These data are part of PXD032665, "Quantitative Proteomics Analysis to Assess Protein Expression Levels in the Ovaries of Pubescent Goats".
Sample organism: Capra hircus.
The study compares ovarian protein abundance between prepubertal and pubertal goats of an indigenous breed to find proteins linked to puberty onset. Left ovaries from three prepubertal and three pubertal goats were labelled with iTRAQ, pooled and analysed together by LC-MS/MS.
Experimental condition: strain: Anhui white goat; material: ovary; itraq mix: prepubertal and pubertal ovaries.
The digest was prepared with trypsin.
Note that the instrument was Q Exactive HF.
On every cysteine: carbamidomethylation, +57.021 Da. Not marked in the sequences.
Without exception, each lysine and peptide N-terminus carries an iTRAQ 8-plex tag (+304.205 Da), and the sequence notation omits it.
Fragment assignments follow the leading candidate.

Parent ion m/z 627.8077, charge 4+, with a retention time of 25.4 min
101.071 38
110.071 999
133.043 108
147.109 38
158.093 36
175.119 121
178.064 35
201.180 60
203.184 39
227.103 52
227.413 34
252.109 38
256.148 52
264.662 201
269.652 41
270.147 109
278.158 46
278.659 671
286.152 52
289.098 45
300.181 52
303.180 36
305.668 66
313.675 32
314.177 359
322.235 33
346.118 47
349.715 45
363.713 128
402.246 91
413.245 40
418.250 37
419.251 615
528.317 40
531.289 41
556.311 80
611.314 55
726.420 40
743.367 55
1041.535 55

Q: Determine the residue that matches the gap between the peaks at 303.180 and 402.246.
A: The two peaks differ by 99.066; this matches valine (V), residue mass 99.068.

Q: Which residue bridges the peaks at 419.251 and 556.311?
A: The step is 137.060; histidine (H) has residue mass 137.059 and matches it.

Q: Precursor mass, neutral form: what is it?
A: The value is 2507.202 Da, the product of (m/z − 1.00728) and 4.

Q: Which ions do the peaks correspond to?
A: imm(Q) 101.071 | imm(H) 110.071 | imm(C(cam)) 133.043 | y1-NH3 158.093 | y1 175.119 | int(PE) 227.103 | int(HN) 252.109 | b2-H2O++ 269.652 | b2-NH3++ 270.147 | b2++ 278.659 | y2-NH3 286.152 | int(CQ) 289.098 | y2 303.180 | b3-NH3++ 305.668 | b3++ 314.177 | int(CQG) 346.118 | b4++ 363.713 | y3 402.246 | b5++ 413.245 | b1 419.251 | a2 528.317 | y4 531.289 | b2 556.311 | y5-NH3 611.314 | b4 726.420 | y6 743.367 | y9 1041.535

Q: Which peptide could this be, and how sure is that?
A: NHAVVCQGCHNAIDPEVQR
Certainty: firm
Other possibilities: none

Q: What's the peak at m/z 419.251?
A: Peak m/z 419.251 -> b1: the first residue (N), charge 1+.

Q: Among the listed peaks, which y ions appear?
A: y1, y2, y3, y4, y6 and y9.

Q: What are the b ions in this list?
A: b1, b2, b3, b4 and b5.